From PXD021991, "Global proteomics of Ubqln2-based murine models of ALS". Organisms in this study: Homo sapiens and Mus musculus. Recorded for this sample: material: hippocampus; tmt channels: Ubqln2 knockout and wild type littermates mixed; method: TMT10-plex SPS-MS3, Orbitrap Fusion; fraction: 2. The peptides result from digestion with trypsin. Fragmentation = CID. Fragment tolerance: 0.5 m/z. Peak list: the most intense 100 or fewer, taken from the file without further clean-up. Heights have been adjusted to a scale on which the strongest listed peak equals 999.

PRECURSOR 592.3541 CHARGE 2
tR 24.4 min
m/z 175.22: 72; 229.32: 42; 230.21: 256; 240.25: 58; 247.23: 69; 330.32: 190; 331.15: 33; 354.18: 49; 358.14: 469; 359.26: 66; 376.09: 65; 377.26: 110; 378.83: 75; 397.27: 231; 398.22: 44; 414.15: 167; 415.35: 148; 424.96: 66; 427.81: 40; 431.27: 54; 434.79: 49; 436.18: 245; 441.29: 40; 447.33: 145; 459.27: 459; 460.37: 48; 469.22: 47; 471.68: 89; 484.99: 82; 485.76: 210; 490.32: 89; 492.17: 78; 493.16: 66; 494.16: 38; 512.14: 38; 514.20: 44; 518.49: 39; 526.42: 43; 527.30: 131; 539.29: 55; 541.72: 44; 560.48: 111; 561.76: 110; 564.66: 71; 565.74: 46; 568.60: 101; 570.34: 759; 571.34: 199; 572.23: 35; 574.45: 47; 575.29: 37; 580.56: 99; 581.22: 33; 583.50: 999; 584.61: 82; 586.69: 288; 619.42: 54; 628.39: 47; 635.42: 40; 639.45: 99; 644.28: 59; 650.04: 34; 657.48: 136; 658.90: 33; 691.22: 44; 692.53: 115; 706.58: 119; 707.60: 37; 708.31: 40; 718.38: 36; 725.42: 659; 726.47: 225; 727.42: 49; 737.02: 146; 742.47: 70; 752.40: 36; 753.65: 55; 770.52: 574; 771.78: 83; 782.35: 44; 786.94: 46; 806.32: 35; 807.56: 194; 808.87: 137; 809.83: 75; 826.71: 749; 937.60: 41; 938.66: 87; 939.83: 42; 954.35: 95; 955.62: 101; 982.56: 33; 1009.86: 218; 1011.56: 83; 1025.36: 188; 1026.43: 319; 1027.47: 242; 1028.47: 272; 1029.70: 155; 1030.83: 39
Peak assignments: 175.22 -> y1 +R; 414.15 -> y4 +PAA; 527.30 -> y5 +L; 628.39 -> y6 +T; 725.42 -> y7 +P; 826.71 -> y8 +T; 358.14 -> b1 +[TMT6plex]-Q; 459.27 -> b2 +T; 657.48 -> b4 +PT; 770.52 -> b5 +L; 938.66 -> b7 +PA; 397.27 -> y4-NH3; 441.29 -> b2-H2O; 539.29 -> b3-NH3; 639.45 -> b4-H2O; 752.40 -> b5-H2O; 330.32 -> a1; 431.27 -> a2; 583.50 -> p-H2O(2+); 359.26 -> b1 13C; 398.22 -> y4-NH3 13C; 460.37 -> b2 13C; 726.47 -> y7 13C; 939.83 -> b7 13C
Top hit: [TMT6plex]-QTPTLPAAR (0.99)
Matched intensity: 42%
Bonds covered: 7 of 8
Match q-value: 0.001
Species: Mus musculus
Neutral mass: 1182.694 Da
Residues whose order the peaks leave open: P6-A7